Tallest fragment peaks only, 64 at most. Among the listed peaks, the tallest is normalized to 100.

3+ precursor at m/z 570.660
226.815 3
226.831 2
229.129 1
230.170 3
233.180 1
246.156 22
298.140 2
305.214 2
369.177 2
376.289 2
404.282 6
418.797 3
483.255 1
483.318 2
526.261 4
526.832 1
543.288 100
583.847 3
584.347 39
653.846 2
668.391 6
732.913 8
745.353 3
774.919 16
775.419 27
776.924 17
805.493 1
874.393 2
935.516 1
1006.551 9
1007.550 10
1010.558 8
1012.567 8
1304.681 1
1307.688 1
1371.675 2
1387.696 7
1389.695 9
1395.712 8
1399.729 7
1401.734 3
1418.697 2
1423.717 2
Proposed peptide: [TMTpro]-VK[TMTpro]ESDPAEAR (0.99)
Elemental formula: C61[13C]14H126N16[15N]4O24 | Theoretical neutral mass: 1708.9605 Da | Matched intensity: 57% | Source protein: DNA topoisomerase (ATP-hydrolyzing) (top6A, Q6MJB7) | Protein's organism: Bdellovibrio bacteriovorus | Precursor neutral mass: 1708.958 Da
Assigned peaks:
- y2-NH3, 229.129
- y2, 246.156
- int PAE, 298.140
- intact tag, 305.214
- int PAEA, 369.177
- a1, 376.289
- b1, 404.282
- b2++, 418.797
- b3++, 483.318
- y5-NH3, 526.261
- b4++, 526.832
- y5, 543.288
- b5++, 584.347
- y9++, 653.846
- b7++, 668.391
- b8++, 732.913
- y7, 745.353
- y8, 874.393

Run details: Origin (species): Bdellovibrio bacteriovorus HD100. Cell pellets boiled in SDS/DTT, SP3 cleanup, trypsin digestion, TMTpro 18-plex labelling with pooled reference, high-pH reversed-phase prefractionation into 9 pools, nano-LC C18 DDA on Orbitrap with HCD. Digestion enzyme: trypsin. Recorded on Orbitrap Fusion Lumos.